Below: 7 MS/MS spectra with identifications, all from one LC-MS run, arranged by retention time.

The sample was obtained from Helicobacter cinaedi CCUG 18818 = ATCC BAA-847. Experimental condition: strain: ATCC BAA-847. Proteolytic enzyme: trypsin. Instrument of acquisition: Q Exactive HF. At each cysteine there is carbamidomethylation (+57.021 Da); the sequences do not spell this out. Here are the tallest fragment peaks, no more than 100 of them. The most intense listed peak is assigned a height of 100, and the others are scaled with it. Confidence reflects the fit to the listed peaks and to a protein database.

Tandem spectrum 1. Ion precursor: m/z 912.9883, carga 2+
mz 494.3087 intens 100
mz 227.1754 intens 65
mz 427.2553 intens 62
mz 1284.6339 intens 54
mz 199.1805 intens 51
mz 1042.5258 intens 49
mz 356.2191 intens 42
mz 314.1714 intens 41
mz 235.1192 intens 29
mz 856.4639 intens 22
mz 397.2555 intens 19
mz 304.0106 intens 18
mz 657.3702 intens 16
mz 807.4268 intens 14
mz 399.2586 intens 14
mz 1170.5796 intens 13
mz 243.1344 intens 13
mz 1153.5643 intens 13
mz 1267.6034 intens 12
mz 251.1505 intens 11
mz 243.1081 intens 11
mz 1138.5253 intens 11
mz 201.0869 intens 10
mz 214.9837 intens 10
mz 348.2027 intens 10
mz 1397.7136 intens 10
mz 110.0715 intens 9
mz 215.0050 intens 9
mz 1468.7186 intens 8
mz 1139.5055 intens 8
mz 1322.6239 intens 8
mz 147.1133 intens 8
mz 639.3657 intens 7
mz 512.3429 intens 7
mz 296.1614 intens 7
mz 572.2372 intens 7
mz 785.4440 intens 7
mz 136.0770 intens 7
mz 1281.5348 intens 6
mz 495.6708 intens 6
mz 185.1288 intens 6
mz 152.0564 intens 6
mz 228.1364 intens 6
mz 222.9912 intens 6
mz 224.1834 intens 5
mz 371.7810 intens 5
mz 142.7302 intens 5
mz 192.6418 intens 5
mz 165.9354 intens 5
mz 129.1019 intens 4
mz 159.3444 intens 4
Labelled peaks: y1 +K = 147.1133, y3 +HI = 397.2555, y4 +P = 494.3087, y5 +Y = 657.3702, y7 +AQ = 856.4639, y9 +GE = 1042.5258, y10 +Q = 1170.5796, y11 +N = 1284.6339, y12 +I = 1397.7136, b2 +IL = 227.1754, b3 +E = 356.2191, b4 +A = 427.2553, y1-H2O = 129.1019, y10-NH3 = 1153.5643, y11-NH3 = 1267.6034, a2 = 199.1805, a4 = 399.2586, internal AI = 185.1288, internal EA = 201.0869, internal IN = 228.1364, internal PH = 235.1192, internal NQ = 243.1081, internal LE = 243.1344, internal HI = 251.1505, internal LEA-H2O = 296.1614, internal LEA = 314.1714, internal PHI = 348.2027, imm(H) = 110.0715, imm(Y) = 136.0770
Call: ILEAINQGEAQYPHIK isolated at M+1 (0.99)

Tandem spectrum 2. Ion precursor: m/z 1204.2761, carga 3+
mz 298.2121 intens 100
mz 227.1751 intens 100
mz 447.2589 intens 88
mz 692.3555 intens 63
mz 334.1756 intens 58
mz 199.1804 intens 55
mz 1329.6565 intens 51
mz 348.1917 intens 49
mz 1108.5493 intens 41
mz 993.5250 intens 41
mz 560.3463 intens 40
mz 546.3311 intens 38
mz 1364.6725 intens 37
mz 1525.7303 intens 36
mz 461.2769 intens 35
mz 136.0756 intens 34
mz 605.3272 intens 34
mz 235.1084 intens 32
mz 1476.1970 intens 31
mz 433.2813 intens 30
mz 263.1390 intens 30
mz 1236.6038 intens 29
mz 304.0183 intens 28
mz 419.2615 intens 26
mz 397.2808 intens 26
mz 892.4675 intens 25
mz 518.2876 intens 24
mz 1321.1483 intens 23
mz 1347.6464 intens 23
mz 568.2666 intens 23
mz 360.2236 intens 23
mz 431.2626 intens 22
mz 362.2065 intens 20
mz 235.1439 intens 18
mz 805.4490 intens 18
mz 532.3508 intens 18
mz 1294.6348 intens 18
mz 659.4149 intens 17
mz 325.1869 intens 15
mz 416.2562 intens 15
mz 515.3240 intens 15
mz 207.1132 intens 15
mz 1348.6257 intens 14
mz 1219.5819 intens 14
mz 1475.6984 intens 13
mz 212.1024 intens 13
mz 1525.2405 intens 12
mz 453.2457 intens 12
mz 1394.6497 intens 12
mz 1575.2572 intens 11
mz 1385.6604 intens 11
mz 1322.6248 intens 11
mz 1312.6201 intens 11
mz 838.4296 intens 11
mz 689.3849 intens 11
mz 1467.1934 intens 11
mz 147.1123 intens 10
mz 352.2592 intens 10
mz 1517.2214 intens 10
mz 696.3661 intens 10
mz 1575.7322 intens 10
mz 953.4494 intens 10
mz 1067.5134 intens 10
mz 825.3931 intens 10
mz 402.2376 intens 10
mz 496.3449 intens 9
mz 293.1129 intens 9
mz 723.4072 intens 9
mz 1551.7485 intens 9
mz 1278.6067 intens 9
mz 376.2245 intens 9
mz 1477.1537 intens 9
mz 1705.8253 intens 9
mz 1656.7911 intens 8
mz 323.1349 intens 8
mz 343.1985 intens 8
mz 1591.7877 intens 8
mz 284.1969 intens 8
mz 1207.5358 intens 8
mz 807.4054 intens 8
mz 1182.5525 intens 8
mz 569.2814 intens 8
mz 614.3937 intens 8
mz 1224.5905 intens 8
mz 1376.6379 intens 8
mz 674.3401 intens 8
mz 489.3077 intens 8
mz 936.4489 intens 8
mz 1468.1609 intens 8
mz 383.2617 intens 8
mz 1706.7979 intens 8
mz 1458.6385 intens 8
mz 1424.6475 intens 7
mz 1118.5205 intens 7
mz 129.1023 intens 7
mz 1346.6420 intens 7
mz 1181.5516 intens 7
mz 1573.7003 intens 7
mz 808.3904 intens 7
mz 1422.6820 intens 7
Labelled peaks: y1 +K = 147.1123, y3 +NV = 360.2236, y4 +A = 431.2626, y5 +S = 518.2876, y6 +S = 605.3272, y7 +S = 692.3555, y8 +L = 805.4490, y9 +S = 892.4675, y10 +T = 993.5250, y11 +D = 1108.5493, y12 +Q = 1236.6038, y13 +Q = 1364.6725, y15 +NI = 1591.7877, y16 +N = 1705.8253, y24^2+ = 1329.6565, y26^2+ +YE = 1475.6984, y27^2+ +V = 1525.2405, b2 +IL = 227.1751, b3 +A = 298.2121, b4 +Y = 461.2769, b5 +V = 560.3463, b6 +V = 659.4149, y1-H2O = 129.1023, y3-NH3 = 343.1985, y7-H2O = 674.3401, y12-NH3 = 1219.5819, y13-H2O = 1346.6420, y13-NH3 = 1347.6464, y24-NH3^2+ = 1321.1483, y25-NH3^2+ = 1385.6604, y26-NH3^2+ = 1467.1934, a2 = 199.1804, a4 = 433.2813, a5 = 532.3508, internal AY-CO = 207.1132, internal PN = 212.1024, internal AY = 235.1084, internal YV-CO = 235.1439, internal YV = 263.1390, internal YE = 293.1129, internal PNL = 325.1869, internal AYV = 334.1756, internal LAY = 348.1917, internal YVV = 362.2065, internal LAYV = 447.2589, internal PNLQ = 453.2457, internal PNLQDK = 696.3661, imm(Y) = 136.0756, y26^2+ isotope = 1476.1970, y27^2+ isotope = 1525.7303
Call: ILAYVVYEPNLQDKEQNNIQQDTSLSSSANVK isolated at M+2 (0.90)

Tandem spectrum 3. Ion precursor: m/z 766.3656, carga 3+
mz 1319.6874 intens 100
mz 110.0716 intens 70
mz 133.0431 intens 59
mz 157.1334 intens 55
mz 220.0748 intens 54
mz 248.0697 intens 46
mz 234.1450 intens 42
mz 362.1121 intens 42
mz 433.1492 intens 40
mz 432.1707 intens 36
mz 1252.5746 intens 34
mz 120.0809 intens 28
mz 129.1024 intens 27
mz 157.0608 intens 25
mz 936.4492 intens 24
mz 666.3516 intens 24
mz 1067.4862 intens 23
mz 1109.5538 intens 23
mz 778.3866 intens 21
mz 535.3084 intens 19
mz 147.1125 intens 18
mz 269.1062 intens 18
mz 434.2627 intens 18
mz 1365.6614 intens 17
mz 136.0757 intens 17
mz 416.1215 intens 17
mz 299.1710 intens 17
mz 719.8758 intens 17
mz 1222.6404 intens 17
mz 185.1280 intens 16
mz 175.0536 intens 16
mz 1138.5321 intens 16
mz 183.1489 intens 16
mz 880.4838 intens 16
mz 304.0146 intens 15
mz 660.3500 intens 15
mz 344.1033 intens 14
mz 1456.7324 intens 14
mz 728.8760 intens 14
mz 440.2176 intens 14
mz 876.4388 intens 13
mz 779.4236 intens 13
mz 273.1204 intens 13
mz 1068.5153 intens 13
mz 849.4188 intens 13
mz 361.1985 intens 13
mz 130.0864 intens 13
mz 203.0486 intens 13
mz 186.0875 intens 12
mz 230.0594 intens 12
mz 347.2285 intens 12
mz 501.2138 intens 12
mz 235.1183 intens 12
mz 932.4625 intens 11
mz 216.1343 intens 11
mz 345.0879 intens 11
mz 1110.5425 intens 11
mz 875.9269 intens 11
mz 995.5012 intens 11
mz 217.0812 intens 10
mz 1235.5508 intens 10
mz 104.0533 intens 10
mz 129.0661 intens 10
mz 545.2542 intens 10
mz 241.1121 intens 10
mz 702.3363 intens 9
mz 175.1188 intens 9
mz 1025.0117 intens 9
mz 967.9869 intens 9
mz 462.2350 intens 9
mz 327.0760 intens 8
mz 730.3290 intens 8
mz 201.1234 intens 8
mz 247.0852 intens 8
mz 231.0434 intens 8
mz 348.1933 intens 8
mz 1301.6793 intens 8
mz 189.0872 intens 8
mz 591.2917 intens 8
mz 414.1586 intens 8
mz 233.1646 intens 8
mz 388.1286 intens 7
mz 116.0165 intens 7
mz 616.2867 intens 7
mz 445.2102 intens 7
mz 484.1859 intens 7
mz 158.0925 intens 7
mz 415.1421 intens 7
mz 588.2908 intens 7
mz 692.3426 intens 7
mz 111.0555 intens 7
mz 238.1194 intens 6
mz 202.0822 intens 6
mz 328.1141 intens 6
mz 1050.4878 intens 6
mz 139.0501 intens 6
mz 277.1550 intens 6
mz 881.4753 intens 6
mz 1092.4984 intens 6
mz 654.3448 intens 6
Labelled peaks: y1 +K = 147.1125, y2 +S = 234.1450, y3 +L = 347.2285, y4 +S = 434.2627, y5 +T = 535.3084, y6 +M = 666.3516, y7 +L = 779.4236, y8 +T = 880.4838, y9 +D = 995.5012, y10 +N = 1109.5538, y11 +L = 1222.6404, y12 +P = 1319.6874, y12^2+ = 660.3500, y13 +H = 1456.7324, y13^2+ = 728.8760, y15^2+ +YM = 875.9269, y16^2+ +I = 932.4625, y17^2+ +A = 967.9869, y18^2+ +N = 1025.0117, y19^2+ +S = 1068.5153, b2 +CS = 248.0697, b3 +N = 362.1121, b4 +A = 433.1492, y1-H2O = 129.1024, y1-NH3 = 130.0864, y2-H2O = 216.1343, y12-H2O = 1301.6793, y13-H2O^2+ = 719.8758, b2-H2O = 230.0594, b3-H2O = 344.1033, b3-NH3 = 345.0879, b4-H2O = 415.1421, b4-NH3 = 416.1215, a1 = 133.0431, a2 = 220.0748, internal AI-CO = 157.1334, internal NA-CO = 158.0925, internal AI = 185.1280, internal NA = 186.0875, internal TS = 189.0872, internal SL = 201.1234, internal SN = 202.0822, internal DT = 217.0812, internal HP = 235.1183, internal MH-CO = 241.1121, internal MH = 269.1062, internal SNA = 273.1204, internal IY = 277.1550, internal NAI = 299.1710, internal AIY = 348.1933, internal YMH = 432.1707, internal NAIY = 462.2350, internal IYMH = 545.2542, internal PLNDTL = 654.3448, imm(M) = 104.0533, imm(H) = 110.0716, imm(Y) = 136.0757
Call: CSNAIYMHPLNDTLMTSLSK isolated at M+1 (0.99)

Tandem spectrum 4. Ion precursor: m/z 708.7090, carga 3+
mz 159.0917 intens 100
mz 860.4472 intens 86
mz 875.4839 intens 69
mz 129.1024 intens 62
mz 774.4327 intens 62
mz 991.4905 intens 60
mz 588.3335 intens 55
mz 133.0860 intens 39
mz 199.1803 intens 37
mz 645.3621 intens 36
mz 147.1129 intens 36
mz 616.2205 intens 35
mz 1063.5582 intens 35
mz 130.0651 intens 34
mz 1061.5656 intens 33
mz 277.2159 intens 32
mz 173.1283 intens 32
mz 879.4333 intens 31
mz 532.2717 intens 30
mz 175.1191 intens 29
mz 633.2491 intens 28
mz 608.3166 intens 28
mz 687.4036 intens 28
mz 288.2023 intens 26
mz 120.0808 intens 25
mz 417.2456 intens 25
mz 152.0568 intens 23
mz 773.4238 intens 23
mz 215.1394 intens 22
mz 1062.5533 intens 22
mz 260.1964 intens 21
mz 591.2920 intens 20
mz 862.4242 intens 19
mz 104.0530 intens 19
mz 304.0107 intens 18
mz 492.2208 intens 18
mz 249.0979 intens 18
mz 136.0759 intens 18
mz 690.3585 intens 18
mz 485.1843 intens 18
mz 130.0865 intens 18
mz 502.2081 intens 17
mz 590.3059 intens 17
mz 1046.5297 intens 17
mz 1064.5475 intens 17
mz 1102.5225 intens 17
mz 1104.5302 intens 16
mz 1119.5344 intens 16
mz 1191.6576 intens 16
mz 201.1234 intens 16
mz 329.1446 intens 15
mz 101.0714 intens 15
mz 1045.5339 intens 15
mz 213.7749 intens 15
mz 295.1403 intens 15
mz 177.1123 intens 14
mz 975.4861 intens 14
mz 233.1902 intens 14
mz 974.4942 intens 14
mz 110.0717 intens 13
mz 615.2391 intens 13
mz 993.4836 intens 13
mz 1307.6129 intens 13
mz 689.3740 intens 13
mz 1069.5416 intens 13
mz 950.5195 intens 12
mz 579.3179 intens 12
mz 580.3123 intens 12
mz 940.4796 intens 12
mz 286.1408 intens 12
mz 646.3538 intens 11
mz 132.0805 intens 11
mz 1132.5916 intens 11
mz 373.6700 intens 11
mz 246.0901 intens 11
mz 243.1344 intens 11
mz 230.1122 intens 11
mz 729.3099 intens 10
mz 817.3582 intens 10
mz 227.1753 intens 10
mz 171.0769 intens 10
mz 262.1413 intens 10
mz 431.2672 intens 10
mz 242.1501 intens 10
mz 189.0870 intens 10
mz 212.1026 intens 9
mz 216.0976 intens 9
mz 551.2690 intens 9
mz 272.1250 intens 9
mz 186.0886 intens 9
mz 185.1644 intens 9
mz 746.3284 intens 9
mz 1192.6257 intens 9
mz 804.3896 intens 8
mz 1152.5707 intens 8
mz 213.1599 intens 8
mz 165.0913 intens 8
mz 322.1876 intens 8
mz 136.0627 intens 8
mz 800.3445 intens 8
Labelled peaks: y1 +K = 147.1129, y2 +L = 260.1964, y6 = 588.3335, y7 +V = 687.4036, y8 +S = 774.4327, y9 +T = 875.4839, y10 +W = 1061.5656, y11 +A = 1132.5916, b6 = 608.3166, b9 +VN[Deamidated]G = 879.4333, b11 +LA = 1063.5582, b11^2+ = 532.2717, y1-H2O = 129.1024, y1-NH3 = 130.0865, b2-NH3 = 249.0979, b5-NH3 = 492.2208, b6-H2O = 590.3059, b6-NH3 = 591.2920, b7-H2O = 689.3740, b7-NH3 = 690.3585, b8-H2O = 804.3896, b10-H2O = 974.4942, b10-NH3 = 975.4861, b11-H2O = 1045.5339, b11-NH3 = 1046.5297, a1 = 101.0714, precursor^2+ = 1062.5533, internal GLA = 242.1501, internal VN[Deamidated]G = 272.1250, internal N[Deamidated]GL = 286.1408, internal VGGD = 329.1446, imm(H) = 110.0717, imm(W) = 159.0917
Call: QHSVGVVN[Deamidated]GLAWTSVGGDVLK (0.90)

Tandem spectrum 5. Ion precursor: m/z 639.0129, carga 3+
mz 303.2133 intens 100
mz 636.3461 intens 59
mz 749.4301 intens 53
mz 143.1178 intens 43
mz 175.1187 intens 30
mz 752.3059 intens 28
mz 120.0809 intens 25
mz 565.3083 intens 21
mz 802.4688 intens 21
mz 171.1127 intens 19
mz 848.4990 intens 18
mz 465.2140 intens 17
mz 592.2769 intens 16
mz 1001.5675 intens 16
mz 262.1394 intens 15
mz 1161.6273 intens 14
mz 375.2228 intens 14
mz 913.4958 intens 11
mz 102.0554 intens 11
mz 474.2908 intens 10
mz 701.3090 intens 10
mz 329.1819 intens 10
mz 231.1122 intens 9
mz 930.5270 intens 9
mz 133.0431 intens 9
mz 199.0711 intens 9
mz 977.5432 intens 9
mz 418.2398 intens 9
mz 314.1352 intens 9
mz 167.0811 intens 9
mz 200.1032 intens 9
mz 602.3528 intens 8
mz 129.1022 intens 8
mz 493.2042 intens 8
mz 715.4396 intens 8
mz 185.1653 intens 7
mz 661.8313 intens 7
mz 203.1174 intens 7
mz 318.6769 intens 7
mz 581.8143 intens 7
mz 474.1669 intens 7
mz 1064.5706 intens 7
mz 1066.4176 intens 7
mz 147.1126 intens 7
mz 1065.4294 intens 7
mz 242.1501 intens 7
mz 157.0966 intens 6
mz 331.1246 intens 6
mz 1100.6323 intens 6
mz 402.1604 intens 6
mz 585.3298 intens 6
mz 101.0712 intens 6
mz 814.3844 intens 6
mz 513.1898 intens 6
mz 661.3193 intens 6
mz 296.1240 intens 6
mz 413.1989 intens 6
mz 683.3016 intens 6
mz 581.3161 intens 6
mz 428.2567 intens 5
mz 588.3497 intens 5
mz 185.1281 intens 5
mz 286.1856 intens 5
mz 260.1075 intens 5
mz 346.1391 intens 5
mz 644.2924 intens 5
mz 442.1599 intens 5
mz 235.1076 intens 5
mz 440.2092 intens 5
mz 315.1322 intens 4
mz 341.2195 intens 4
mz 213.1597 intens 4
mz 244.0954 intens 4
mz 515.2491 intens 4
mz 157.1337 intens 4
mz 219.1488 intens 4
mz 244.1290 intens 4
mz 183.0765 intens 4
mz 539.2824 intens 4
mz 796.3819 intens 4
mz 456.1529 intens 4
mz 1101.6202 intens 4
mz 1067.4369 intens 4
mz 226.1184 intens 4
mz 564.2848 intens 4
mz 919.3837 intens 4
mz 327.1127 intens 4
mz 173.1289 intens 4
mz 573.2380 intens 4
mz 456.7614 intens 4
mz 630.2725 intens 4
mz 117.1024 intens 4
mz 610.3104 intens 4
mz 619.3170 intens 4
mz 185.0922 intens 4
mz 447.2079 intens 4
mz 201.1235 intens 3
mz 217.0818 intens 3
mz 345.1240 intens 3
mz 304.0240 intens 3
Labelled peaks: y1 +K = 147.1126, y2 +D = 262.1394, y3 +I = 375.2228, y4 +V = 474.2908, y5 +Q = 602.3528, y6 +L = 715.4396, y7 +S = 802.4688, y8 +Q = 930.5270, y9 +A = 1001.5675, y10 +V = 1100.6323, b2 +GL = 171.1127, b6 = 630.2725, b7 +A = 701.3090, b8 +L = 814.3844, y1-H2O = 129.1022, y2-H2O = 244.1290, y5-NH3 = 585.3298, y8-NH3 = 913.4958, y8-H2O^2+ = 456.7614, b7-H2O = 683.3016, b8-H2O = 796.3819, a2 = 143.1178, internal DQA = 315.1322, internal QSL = 329.1819, internal SDQ = 331.1246, internal LQV = 341.2195, internal SDQA = 402.1604, imm(Q) = 101.0712, imm(E) = 102.0554
Call: GLESDQALVAQSLQVIDK isolated at M+1 (0.99)

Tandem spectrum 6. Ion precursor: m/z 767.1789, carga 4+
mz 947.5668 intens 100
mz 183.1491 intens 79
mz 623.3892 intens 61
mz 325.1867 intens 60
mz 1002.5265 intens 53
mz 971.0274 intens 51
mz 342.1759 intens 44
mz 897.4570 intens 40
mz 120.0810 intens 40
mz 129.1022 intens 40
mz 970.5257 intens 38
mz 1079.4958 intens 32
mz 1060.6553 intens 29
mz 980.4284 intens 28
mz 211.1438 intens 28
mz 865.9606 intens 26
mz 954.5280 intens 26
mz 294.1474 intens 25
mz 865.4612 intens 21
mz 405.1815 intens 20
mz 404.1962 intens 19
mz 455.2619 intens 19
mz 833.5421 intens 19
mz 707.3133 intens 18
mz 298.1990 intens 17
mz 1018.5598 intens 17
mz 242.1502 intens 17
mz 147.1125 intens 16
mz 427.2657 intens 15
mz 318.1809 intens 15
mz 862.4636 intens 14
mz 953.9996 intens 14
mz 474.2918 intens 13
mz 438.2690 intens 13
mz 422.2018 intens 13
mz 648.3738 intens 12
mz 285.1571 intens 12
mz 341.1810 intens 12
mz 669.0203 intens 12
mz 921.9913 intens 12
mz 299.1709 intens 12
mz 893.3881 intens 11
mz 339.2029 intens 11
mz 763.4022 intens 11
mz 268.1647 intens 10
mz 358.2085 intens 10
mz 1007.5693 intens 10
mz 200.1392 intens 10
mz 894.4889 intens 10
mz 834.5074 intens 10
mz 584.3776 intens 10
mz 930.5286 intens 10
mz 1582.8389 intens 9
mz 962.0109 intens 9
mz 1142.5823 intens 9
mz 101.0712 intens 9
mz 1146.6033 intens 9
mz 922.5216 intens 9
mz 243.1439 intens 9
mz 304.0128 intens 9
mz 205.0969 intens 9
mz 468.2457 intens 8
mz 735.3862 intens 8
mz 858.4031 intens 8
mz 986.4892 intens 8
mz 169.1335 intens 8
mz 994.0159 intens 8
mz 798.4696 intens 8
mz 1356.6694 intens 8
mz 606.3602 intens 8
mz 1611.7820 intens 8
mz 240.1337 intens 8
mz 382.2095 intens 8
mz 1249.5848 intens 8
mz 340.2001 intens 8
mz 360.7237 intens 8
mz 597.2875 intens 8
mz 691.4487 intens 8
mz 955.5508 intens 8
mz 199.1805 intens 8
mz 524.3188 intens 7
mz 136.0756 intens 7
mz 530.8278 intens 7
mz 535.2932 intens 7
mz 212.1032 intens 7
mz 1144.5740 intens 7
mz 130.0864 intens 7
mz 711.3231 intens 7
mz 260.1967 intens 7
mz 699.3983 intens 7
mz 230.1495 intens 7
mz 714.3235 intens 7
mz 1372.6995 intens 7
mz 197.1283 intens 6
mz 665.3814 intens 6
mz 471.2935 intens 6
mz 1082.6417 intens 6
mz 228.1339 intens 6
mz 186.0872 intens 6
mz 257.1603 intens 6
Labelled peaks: y1 +K = 147.1125, y2 +M[Oxidation] = 294.1474, y3 +Q = 422.2018, y4 +I = 535.2932, y5 +L = 648.3738, y6 +D = 763.4022, y7 +V = 862.4636, y9 +GV = 1018.5598, y16^2+ = 897.4570, y17^2+ +I = 953.9996, y18^2+ +P = 1002.5265, b4 = 427.2657, b5 +P = 524.3188, b6 +V = 623.3892, b7^2+ +P = 360.7237, b9 +IN = 947.5668, b9^2+ = 474.2918, b10 +I = 1060.6553, b10^2+ = 530.8278, y1-H2O = 129.1022, y1-NH3 = 130.0864, y2-CH4SO = 230.1495, y3-CH4SO = 358.2085, y3-H2O = 404.1962, y3-NH3 = 405.1815, y4-CH4SO = 471.2935, y5-CH4SO = 584.3776, y6-CH4SO = 699.3983, y7-CH4SO = 798.4696, y16-CH4SO^2+ = 865.4612, y18-CH4SO^2+ = 970.5257, y18-NH3^2+ = 994.0159, b6-NH3 = 606.3602, internal IGA = 242.1502, internal PIG = 268.1647, internal PIN = 325.1867, internal PIGA = 339.2029, internal ANPV = 382.2095, internal PINI = 438.2690, internal PIGAE = 468.2457, internal PIGAEE = 597.2875, imm(Q) = 101.0712, imm(F) = 120.0810, y16-CH4SO^2+ isotope = 865.9606, y18-CH4SO^2+ isotope = 971.0274
Call: LKANPVPINIPIGAEENFKGVVDLIQM[Oxidation]K isolated at M+2 (0.99)

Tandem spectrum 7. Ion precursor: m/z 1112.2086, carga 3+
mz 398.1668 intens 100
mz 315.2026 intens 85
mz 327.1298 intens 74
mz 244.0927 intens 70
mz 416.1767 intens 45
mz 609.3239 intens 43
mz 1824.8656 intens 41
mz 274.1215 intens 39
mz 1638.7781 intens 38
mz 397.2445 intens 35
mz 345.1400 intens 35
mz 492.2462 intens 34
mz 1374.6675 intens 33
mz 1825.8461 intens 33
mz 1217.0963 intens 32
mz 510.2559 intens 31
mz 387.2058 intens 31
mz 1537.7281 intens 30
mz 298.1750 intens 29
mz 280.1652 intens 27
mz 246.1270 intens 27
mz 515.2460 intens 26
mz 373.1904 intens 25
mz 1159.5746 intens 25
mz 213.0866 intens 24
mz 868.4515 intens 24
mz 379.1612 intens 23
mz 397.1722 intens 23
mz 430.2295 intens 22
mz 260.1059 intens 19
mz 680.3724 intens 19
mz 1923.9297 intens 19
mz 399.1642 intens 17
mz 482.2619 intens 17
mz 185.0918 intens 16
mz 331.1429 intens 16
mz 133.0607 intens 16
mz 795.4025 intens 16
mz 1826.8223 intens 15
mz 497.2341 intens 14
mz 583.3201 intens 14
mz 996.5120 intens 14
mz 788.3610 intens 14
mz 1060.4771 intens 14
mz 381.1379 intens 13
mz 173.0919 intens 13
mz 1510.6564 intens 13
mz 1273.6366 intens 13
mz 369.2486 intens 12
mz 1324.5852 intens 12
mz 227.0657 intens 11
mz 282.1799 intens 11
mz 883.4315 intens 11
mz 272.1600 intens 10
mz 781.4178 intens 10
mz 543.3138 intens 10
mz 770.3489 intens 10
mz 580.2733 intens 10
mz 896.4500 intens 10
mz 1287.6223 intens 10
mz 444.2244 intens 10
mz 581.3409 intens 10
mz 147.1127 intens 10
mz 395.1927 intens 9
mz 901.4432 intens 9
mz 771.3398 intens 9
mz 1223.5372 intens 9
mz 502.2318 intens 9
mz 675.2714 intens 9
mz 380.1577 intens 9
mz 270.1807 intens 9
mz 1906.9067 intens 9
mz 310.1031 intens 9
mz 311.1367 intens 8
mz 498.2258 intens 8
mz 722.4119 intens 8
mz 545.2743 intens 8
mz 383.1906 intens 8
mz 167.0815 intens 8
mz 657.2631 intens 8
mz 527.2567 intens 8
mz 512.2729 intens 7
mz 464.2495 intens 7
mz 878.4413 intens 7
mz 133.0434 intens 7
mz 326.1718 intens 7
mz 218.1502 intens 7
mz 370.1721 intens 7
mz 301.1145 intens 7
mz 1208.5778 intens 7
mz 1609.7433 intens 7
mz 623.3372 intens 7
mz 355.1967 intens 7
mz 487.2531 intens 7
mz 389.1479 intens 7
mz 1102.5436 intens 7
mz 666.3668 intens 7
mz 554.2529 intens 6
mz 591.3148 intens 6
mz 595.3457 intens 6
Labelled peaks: y1 +K = 147.1127, y2 +A = 218.1502, y3 +P = 315.2026, y4 +D = 430.2295, y5 +L = 543.3138, y5^2+ = 272.1600, y6 +H = 680.3724, y7 +T = 781.4178, y8 +S = 868.4515, y9 +Q = 996.5120, y10 +Y = 1159.5746, y11 +Q = 1287.6223, y12 +S = 1374.6675, y13 +Y = 1537.7281, y14 +T = 1638.7781, y15 +W = 1824.8656, y16 +V = 1923.9297, y21^2+ = 1217.0963, y22^2+ +L = 1273.6366, b2 +DQ = 244.0927, b3 +T = 345.1400, b4 +A = 416.1767, b5 +V = 515.2460, b6 +C = 675.2714, b7 +L = 788.3610, b8 +L = 901.4432, y3-NH3 = 298.1750, y16-NH3 = 1906.9067, y19-NH3^2+ = 1102.5436, y21-NH3^2+ = 1208.5778, b2-NH3 = 227.0657, b3-H2O = 327.1298, b4-H2O = 398.1668, b5-H2O = 497.2341, b6-H2O = 657.2631, b7-H2O = 770.3489, b7-NH3 = 771.3398, b8-H2O = 883.4315, a5 = 487.2531, internal PS-H2O = 167.0815, internal TA = 173.0919, internal PS = 185.0918, internal PD = 213.0866, internal CL-CO = 246.1270, internal VC = 260.1059, internal CL = 274.1215, internal LPD = 326.1718, internal AVC = 331.1429, internal VCL = 373.1904, internal YSQ = 379.1612, internal CLL = 387.2058, internal PDPS = 397.1722, internal PSIV = 397.2445, internal AVCL = 444.2244, internal PDPSI = 510.2559, internal PSIVW = 583.3201, internal PDPSIV = 609.3239, imm(C(cam)) = 133.0434
Call: DQTAVCLLPDPSIVWTYSQYQSTHLDPAK isolated at M+1 (0.99)